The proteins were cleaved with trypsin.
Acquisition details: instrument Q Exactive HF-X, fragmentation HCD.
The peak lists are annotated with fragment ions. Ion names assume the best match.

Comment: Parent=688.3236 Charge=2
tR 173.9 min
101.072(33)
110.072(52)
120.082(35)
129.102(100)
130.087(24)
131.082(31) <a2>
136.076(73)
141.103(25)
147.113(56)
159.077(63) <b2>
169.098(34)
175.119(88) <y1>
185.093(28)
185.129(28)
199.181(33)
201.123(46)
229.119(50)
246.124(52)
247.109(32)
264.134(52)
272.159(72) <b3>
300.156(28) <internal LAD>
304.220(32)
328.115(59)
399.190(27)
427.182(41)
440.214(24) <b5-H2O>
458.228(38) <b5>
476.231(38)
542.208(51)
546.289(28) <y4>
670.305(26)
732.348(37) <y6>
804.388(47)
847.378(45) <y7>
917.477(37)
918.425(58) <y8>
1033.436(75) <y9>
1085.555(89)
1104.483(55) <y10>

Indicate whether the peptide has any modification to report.
No modification to report.

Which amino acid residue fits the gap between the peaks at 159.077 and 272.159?
The gap amounts to 113.082; the matching residue is leucine or isoleucine (L/I) at residue mass 113.084.

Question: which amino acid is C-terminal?
Arginine (R)

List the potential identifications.
SALADADADLEER
Posterior probability: 0.99

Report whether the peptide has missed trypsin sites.
Zero missed sites.

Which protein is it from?
Charged multivesicular body protein 2a (Chmp2a, Q9DB34, Mus musculus), residues 203 to 215.